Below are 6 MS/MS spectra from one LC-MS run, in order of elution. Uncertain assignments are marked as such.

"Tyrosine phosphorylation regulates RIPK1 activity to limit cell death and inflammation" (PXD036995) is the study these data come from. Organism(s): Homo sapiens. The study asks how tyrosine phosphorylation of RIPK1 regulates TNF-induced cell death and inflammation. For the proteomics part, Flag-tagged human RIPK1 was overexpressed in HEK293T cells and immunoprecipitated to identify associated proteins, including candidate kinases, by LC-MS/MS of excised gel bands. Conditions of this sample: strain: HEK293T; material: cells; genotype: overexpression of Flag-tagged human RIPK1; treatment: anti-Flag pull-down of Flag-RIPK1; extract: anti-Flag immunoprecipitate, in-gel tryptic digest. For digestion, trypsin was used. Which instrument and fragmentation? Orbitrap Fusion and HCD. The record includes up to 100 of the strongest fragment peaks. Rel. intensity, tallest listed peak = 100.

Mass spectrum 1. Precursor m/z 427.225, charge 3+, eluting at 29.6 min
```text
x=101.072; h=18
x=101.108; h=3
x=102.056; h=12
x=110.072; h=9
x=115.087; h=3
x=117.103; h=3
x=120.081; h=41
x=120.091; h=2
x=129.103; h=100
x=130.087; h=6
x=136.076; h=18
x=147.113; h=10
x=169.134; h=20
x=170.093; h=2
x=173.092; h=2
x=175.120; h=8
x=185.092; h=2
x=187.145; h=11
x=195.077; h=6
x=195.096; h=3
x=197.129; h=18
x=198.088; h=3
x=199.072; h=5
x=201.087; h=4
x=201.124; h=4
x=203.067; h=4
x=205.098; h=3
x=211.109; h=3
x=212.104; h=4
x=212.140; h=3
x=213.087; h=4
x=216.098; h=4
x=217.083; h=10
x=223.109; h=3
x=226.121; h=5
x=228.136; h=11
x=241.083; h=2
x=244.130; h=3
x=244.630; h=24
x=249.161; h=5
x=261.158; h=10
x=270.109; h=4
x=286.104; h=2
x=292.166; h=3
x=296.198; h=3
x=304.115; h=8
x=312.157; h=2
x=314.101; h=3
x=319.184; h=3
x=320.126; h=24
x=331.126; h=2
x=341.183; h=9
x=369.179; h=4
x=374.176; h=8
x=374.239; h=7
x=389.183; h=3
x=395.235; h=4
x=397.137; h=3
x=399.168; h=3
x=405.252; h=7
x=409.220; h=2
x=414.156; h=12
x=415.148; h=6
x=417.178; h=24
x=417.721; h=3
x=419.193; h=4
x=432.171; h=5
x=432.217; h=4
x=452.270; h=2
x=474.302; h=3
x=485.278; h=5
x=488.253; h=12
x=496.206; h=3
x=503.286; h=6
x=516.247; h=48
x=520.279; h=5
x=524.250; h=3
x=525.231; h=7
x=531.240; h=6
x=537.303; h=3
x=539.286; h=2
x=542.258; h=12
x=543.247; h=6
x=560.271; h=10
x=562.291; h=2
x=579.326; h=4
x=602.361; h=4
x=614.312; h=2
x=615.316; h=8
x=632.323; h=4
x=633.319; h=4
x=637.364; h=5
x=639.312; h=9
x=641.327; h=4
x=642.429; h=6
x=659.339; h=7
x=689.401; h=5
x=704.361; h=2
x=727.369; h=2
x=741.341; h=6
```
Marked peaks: 147.113 = y1; 261.158 = y2; 374.239 = y3; 503.286 = y4; 632.323 = y5; 292.166 = b2; 405.252 = b3; 520.279 = b4; 129.103 = y1-H2O; 130.087 = y1-NH3; 244.130 = y2-NH3; 485.278 = y4-H2O; 614.312 = y5-H2O; 101.108 = a1; 101.072 = Q immonium; 102.056 = E immonium; 136.076 = Y immonium
Peptide: KYIDQEELNK [fairly confident, 90%]
Theoretical neutral mass: 1278.6456 Da
Order not shown by the fragments: K1-Y2

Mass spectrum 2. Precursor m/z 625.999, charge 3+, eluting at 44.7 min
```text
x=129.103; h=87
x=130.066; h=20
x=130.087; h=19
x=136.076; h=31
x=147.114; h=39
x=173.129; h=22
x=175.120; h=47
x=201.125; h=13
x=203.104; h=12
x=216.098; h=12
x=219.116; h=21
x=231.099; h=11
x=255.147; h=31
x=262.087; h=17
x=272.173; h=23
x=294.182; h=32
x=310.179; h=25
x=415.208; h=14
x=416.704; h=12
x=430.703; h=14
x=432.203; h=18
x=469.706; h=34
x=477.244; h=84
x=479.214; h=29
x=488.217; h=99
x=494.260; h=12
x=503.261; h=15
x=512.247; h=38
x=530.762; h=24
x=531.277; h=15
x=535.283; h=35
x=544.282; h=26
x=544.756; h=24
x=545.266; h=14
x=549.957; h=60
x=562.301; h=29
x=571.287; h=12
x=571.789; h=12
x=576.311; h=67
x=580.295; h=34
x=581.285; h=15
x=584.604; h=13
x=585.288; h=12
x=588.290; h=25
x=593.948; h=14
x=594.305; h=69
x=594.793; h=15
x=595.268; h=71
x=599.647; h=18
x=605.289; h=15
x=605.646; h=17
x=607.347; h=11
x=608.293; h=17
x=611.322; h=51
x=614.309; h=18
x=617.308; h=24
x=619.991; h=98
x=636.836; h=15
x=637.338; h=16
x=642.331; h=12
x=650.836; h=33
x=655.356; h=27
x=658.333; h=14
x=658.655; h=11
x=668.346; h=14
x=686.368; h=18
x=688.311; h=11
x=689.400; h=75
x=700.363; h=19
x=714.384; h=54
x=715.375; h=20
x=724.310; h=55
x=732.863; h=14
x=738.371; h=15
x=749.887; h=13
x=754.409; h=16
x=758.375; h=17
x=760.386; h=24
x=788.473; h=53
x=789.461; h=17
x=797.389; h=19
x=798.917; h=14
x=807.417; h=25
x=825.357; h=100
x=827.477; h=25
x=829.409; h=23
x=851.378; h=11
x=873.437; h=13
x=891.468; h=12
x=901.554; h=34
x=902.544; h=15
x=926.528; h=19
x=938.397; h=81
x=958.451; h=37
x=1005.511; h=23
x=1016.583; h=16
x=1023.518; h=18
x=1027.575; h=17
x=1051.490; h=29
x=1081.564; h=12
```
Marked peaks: no ion series assigned
Peptide: unidentified

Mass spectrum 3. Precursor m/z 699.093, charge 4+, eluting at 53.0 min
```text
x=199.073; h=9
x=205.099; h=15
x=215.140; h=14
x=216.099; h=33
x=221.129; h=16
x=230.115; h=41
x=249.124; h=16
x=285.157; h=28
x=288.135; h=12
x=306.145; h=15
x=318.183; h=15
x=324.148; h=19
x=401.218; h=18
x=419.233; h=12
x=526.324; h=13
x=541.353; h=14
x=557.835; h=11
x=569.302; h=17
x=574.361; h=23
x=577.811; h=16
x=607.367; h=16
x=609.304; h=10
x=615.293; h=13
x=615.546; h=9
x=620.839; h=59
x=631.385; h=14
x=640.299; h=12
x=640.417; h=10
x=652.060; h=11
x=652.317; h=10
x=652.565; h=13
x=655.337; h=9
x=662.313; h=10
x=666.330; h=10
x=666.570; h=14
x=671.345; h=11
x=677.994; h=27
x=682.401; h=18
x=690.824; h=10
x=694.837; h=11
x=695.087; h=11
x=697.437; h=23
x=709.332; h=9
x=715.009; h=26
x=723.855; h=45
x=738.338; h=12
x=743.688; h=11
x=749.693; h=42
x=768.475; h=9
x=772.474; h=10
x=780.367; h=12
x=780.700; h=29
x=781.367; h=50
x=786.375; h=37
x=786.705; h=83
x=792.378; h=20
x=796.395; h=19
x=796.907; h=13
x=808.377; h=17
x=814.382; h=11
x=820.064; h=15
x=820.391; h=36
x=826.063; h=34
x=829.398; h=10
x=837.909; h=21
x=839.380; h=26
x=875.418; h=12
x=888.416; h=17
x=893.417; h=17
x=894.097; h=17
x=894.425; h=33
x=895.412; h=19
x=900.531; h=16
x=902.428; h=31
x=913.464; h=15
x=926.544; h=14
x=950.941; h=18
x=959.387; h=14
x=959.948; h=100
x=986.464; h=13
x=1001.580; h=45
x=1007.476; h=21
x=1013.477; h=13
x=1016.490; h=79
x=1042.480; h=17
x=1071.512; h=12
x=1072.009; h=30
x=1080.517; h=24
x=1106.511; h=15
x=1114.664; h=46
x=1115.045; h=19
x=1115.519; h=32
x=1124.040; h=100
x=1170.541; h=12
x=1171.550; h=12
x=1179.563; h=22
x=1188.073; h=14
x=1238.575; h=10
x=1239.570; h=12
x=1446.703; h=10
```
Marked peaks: 574.361 = y5; 569.302 = y9^2+; 1446.703 = y11; 723.855 = y11^2+; 781.367 = y12^2+; 837.909 = y13^2+; 902.428 = y14^2+; 959.948 = y15^2+; 640.299 = y15^3+; 1016.490 = y16^2+; 677.994 = y16^3+; 1080.517 = y17^2+; 1124.040 = y18^2+; 749.693 = y18^3+; 1188.073 = y19^2+; 792.378 = y19^3+; 1238.575 = y20^2+; 826.063 = y20^3+; 894.097 = y22^3+; 318.183 = b3; 419.233 = b4; 829.398 = y13-NH3^2+; 893.417 = y14-H2O^2+; 950.941 = y15-H2O^2+; 1007.476 = y16-H2O^2+; 1071.512 = y17-H2O^2+; 1072.009 = y17-NH3^2+; 1115.045 = y18-H2O^2+; 1115.519 = y18-NH3^2+; 1179.563 = y19-NH3^2+; 401.218 = b4-H2O; 694.837 = prec-NH3^4+; 205.099 = int. GF; 216.099 = int. QS; 221.129 = int. FT-CO; 230.115 = int. TQ; 249.124 = int. FT; 288.135 = int. GFT-H2O; 306.145 = int. GFT; 695.087 = prec-NH3^4+ isotope; 894.425 = y22^3+ isotope
Peptide: LGFTQSQIDEIDH(cam)DYERDGLKEK [doubtful, 30%]; alternatively LGFTQSQIDEIDHDYERDGLK(cam)EK [doubtful, 25%]; alternatively LGFTQSQIDEIDHD(cam)YERDGLKEK [doubtful, 10%]

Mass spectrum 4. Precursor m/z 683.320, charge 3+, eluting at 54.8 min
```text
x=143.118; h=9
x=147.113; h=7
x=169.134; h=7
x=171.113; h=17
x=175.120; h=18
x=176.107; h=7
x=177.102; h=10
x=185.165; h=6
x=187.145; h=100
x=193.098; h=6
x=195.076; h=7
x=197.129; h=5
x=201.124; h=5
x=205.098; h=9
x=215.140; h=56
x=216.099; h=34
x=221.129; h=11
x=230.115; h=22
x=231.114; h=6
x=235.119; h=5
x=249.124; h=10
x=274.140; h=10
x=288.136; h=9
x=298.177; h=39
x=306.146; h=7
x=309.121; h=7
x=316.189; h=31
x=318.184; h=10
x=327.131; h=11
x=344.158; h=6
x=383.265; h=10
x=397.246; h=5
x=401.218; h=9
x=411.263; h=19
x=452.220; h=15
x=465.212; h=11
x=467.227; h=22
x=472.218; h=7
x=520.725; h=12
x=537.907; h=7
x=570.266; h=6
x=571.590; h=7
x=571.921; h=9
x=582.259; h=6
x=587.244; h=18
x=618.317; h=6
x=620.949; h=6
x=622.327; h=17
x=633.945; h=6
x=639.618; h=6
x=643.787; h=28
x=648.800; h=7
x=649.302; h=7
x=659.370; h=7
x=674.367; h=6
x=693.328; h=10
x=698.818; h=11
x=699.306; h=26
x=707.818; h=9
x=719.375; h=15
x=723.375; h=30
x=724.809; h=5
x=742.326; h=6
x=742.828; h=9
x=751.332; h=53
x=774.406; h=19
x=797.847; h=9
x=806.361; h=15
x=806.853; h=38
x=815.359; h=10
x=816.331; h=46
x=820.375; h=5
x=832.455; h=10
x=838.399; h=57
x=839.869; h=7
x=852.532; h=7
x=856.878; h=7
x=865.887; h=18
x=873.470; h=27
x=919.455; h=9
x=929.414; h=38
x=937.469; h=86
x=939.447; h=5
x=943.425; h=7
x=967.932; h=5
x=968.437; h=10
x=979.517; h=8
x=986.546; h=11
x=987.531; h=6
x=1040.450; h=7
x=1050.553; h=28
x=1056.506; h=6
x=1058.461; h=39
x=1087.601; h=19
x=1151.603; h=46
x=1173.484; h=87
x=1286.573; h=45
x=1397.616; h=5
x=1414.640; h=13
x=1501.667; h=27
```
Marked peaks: 175.120 = y1; 467.227 = y3; 582.259 = y4; 816.331 = y6; 929.414 = y7; 465.212 = y7^2+; 1058.461 = y8; 1173.484 = y9; 587.244 = y9^2+; 1286.573 = y10; 643.787 = y10^2+; 1414.640 = y11; 707.818 = y11^2+; 1501.667 = y12; 751.332 = y12^2+; 815.359 = y13^2+; 865.887 = y14^2+; 967.932 = y16^2+; 171.113 = b2; 318.184 = b3; 1040.450 = y8-H2O; 520.725 = y8-H2O^2+; 1397.616 = y11-NH3; 698.818 = y11-H2O^2+; 699.306 = y11-NH3^2+; 742.326 = y12-H2O^2+; 742.828 = y12-NH3^2+; 806.361 = y13-H2O^2+; 806.853 = y13-NH3^2+; 856.878 = y14-H2O^2+; 401.218 = b4-H2O; 143.118 = a2; 288.136 = int. GFT-H2O; 306.146 = int. GFT; 344.158 = int. QSQ; 968.437 = y16^2+ isotope
Peptide: LGFTQSQIDEID(-h2o)HDYER [leaning, 80%]; alternatively LGFTQSQIDEIDHD(-h2o)YER [doubtful, 10%]

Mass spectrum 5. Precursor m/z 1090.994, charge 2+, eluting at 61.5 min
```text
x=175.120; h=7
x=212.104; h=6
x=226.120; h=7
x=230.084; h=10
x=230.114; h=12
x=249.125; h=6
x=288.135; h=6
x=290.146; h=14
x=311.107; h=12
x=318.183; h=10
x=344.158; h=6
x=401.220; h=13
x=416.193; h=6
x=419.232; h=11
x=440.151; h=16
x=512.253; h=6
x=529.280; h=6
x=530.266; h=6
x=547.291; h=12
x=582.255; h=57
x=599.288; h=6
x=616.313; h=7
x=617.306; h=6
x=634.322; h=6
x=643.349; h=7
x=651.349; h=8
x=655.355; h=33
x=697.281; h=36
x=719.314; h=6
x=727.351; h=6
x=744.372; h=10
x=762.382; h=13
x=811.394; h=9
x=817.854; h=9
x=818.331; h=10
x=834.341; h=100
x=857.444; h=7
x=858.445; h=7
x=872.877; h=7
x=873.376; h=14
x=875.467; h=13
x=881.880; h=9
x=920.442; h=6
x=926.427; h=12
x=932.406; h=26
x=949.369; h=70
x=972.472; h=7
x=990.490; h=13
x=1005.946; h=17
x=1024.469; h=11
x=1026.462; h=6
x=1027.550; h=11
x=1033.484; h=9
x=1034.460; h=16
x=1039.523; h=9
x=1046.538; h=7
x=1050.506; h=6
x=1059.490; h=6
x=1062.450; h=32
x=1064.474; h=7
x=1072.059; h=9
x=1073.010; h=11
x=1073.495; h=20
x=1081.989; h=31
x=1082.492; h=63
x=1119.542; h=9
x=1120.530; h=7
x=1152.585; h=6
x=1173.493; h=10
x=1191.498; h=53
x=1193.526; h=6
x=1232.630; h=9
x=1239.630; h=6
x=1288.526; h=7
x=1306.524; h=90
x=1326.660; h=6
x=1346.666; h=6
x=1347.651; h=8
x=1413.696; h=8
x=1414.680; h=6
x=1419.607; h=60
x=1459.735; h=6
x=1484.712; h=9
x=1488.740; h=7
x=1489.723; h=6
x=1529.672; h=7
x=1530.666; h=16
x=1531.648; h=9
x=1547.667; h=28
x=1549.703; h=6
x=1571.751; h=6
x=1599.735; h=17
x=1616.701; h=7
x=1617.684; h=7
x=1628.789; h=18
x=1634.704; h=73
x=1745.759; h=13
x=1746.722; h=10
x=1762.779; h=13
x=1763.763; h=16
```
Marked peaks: 290.146 = y2; 582.255 = y4; 697.281 = y5; 834.341 = y6; 949.369 = y7; 1062.450 = y8; 1191.498 = y9; 1306.524 = y10; 1419.607 = y11; 1547.667 = y12; 1634.704 = y13; 817.854 = y13^2+; 881.880 = y14^2+; 932.406 = y15^2+; 1005.946 = y16^2+; 1034.460 = y17^2+; 318.183 = b3; 419.232 = b4; 547.291 = b5; 634.322 = b6; 762.382 = b7; 875.467 = b8; 990.490 = b9; 1119.542 = b10; 1232.630 = b11; 1347.651 = b12; 1484.712 = b13; 1599.735 = b14; 1024.469 = b17^2+; 1173.493 = y9-H2O; 1288.526 = y10-H2O; 1529.672 = y12-H2O; 1616.701 = y13-H2O; 1617.684 = y13-NH3; 401.220 = b4-H2O; 529.280 = b5-H2O; 530.266 = b5-NH3; 616.313 = b6-H2O; 744.372 = b7-H2O; 858.445 = b8-NH3; 1745.759 = b15-NH3; 1571.751 = a14; 1081.989 = prec-H2O^2+; 1082.492 = prec-NH3^2+; 212.104 = int. TQ-H2O; 230.114 = int. TQ; 249.125 = int. FT; 344.158 = int. QSQ
Peptide: LGFTQSQIDEIDHDYERD [confident, 99%]
Theoretical neutral mass: 2179.9658 Da
Order not shown by the fragments: Y15-E16

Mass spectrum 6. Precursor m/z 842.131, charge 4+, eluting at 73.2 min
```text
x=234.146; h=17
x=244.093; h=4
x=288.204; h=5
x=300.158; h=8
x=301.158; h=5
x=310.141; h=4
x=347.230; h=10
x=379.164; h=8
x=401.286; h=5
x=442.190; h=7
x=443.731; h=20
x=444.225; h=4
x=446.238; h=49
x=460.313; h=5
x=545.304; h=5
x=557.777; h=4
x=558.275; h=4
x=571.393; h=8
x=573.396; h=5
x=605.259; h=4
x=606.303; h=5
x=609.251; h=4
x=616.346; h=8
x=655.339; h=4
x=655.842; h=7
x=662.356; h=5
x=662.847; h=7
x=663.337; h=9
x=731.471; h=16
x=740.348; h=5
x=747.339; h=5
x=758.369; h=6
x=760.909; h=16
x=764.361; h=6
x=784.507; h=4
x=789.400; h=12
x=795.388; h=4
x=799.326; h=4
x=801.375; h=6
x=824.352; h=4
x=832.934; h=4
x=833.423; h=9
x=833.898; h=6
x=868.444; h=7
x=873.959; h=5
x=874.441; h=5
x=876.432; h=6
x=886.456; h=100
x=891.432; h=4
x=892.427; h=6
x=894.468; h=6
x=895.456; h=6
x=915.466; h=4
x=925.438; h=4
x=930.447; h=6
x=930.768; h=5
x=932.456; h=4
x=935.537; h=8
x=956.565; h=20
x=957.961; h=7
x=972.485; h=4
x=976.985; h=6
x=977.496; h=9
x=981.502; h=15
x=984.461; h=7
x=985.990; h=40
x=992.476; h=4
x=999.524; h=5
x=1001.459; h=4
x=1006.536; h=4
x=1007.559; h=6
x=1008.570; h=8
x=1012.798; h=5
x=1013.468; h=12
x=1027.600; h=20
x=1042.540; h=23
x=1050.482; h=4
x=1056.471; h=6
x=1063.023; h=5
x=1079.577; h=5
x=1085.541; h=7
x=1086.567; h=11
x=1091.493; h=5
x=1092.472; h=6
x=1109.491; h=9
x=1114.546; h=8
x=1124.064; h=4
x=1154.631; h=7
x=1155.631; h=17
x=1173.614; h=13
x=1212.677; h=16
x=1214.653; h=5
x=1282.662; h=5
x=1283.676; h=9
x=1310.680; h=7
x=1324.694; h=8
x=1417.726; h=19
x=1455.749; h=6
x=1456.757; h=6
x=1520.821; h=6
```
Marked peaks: 234.146 = y2; 347.230 = y3; 460.313 = y4; 573.396 = y5; 731.471 = y7; 935.537 = y9; 1079.577 = y11; 895.456 = y19^2+; 1050.482 = y30^3+; 886.456 = y19-H2O^2+; 1173.614 = y24-NH3^2+; 446.238 = int. LQGF
Peptide: ESESC(cam)DC(cam)LQGFQLTHSLGGGTGSGM(ox)GTLLISK plus a sodium ion in place of a proton (+21.982 Da), site not determined [tentative, 40%]